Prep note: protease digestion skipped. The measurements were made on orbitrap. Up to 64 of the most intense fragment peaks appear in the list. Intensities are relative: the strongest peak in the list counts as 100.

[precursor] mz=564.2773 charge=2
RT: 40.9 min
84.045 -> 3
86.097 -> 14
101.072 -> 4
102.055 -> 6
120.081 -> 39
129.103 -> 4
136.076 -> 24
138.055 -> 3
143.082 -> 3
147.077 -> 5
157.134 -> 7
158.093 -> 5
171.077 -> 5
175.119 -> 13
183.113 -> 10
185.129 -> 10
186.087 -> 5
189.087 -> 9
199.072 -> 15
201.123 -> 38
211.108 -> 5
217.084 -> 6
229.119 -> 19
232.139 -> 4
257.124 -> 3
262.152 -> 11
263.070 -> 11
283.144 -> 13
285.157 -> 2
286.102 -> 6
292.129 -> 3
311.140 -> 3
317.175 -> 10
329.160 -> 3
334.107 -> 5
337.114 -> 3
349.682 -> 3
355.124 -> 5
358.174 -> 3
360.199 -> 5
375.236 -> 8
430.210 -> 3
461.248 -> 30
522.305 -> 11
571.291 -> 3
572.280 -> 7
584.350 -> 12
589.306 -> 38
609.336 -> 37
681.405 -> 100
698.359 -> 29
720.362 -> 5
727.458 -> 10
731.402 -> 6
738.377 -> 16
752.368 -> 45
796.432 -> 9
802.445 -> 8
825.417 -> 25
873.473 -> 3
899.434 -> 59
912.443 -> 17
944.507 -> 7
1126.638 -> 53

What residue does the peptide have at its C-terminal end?
That is arginine (R).

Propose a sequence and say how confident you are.
EVFYQTQGR, firm

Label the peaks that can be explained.
175.119 y1
232.139 y2
360.199 y3
461.248 y4
589.306 y5
752.368 y6
899.434 y7
229.119 b2
158.093 y1-NH3
571.291 y5-H2O
572.280 y5-NH3
211.108 b2-H2O
358.174 b3-H2O
102.055 a1
201.123 a2
84.045 E-H2O immonium
101.072 Q immonium
120.081 F immonium
136.076 Y immonium
Probably co-isolated: ESSSESFISR/2 at m/z 564.76, with b2 217.084, y2 262.152, y3 375.236, y4 522.305, y5 609.336, y6 738.377, y8 912.443